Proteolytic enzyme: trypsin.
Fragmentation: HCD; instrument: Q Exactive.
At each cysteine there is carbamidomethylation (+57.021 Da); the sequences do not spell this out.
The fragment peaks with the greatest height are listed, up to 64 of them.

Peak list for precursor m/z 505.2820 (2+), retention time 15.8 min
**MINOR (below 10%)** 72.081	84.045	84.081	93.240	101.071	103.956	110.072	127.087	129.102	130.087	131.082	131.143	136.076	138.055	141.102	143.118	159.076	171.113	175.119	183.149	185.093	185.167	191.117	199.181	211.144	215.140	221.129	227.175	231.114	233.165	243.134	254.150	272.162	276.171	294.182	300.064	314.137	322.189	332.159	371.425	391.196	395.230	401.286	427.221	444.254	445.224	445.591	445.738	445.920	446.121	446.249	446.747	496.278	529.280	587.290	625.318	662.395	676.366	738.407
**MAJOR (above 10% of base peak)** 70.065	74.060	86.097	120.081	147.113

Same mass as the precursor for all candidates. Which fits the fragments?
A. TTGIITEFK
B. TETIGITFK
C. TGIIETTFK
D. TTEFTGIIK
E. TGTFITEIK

Candidate C: TGIIETTFK. In terms of matched b and y ions, the counts are 2 for A, 4 for B, 8 for C, 1 for D and 2 for E.

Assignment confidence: firm, 99%
Interpreted peaks: 147.11 -> y1, 294.18 -> y2, 395.23 -> y3, 496.28 -> y4, 625.32 -> y5, 738.41 -> y6, 159.08 -> b2, 272.16 -> b3, 129.10 -> y1-H2O, 130.09 -> y1-NH3, 276.17 -> y2-H2O, 446.25 -> y8-NH3(2+), 254.15 -> b3-H2O, 74.06 -> a1, 131.08 -> a2, 143.12 -> GI-CO internal, 171.11 -> GI internal, 199.18 -> II-CO internal, 215.14 -> IE-CO internal, 227.18 -> II internal, 243.13 -> IE internal, 84.05 -> immonium E-H2O, 84.08 -> immonium K-NH3, 86.10 -> immonium L/I, 120.08 -> immonium F